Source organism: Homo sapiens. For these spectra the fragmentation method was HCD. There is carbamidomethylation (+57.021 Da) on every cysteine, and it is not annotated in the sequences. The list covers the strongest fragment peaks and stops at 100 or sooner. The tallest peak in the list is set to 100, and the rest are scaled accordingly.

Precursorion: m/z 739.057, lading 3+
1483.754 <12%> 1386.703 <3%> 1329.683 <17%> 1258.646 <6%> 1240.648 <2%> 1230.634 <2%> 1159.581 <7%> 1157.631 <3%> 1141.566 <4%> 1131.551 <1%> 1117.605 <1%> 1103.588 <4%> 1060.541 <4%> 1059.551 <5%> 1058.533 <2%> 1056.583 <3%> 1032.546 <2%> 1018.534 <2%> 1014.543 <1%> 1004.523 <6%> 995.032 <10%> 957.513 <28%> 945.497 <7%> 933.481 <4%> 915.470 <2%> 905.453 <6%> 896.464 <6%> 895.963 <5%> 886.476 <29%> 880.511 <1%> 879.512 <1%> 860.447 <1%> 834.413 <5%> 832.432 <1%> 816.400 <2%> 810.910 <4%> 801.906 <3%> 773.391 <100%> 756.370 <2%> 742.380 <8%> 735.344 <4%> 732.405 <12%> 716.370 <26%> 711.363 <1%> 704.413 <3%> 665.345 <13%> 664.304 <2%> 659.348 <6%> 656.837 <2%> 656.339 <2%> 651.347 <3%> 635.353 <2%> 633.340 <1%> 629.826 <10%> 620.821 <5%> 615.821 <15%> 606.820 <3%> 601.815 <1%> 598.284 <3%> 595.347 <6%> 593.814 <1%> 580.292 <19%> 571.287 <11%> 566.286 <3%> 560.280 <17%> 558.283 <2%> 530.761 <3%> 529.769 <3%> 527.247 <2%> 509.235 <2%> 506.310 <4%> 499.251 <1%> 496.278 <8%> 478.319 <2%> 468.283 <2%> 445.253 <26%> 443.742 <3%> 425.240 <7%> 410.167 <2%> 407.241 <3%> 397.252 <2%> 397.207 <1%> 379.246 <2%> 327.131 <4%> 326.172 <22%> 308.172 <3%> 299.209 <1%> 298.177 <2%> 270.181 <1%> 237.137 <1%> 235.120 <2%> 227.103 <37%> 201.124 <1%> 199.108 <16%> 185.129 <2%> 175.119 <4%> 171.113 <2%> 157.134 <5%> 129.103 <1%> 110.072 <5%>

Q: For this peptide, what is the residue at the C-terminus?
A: Arginine (R).

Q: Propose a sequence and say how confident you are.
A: PEVVAVHPGGDTVAIGGVDGNVR
Estimated confidence: 0.99

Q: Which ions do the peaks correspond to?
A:
ion	m/z
y1+	175.119
y4+	445.253
y5+	560.280
y6+	659.348
y7+	716.370
y8+	773.391
y10+	957.513
y11+	1056.583
y12+	1157.631
y15+	1386.703
y16+	1483.754
y16++	742.380
y17++	810.910
y18++	860.447
y19++	895.963
y20++	945.497
y21++	995.032
y22++	1059.551
b2+	227.103
b3+	326.172
b4+	425.240
b5+	496.278
b6+	595.347
b7+	732.405
b9+	886.476
b9++	443.742
b11+	1058.533
b11++	529.769
b12+	1159.581
b12++	580.292
b13+	1258.646
b13++	629.826
b14+	1329.683
b14++	665.345
y8-NH3+	756.370
y17-H2O++	801.906
b12-H2O+	1141.566
b12-H2O++	571.287
b13-H2O++	620.821
b14-H2O++	656.339
b20-H2O++	905.453
a2+	199.108
a3+	298.177
a5+	468.283
a7+	704.413
internal-AI-CO	157.134
internal-VA	171.113
internal-AI	185.129
internal-TV	201.124
internal-HP	235.120
internal-VH	237.137
internal-VVA	270.181
internal-AVH	308.172
internal-PGGD	327.131
internal-VAVH	407.241
internal-PGGDTV	527.247
immonium H	110.072
b14-H2O++ isotope	656.837
y19++ isotope	896.464